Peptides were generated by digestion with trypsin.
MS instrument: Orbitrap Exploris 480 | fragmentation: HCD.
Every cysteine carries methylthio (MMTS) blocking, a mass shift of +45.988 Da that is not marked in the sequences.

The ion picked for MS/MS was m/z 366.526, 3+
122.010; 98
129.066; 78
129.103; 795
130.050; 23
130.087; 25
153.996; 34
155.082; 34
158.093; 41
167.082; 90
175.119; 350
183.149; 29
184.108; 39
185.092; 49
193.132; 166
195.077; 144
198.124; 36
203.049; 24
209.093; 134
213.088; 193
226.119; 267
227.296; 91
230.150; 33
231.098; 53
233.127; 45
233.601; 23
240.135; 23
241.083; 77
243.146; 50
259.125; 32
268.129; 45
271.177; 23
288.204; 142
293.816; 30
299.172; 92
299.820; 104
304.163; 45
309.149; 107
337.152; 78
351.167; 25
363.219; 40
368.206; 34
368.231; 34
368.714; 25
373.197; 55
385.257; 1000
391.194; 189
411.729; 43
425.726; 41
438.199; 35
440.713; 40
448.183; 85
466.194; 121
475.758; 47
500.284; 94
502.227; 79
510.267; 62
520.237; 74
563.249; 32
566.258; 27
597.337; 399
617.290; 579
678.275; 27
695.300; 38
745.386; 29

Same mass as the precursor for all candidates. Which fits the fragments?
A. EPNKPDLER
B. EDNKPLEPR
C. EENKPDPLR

Answer: C, EENKPDPLR. Count the b and y ions that match: 2 for A, 1 for B and 8 for C.

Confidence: secure
Matched peaks:
158.09	y1-NH3
175.12	y1
193.13	y3++
231.10	a2
241.08	b2-H2O
271.18	y2-NH3
288.20	y2
299.17	y5++
363.22	y6++
368.23	y3-NH3
385.26	y3
411.73	y7-NH3++
475.76	y8-H2O++
500.28	y4
597.34	y5
695.30	b6-H2O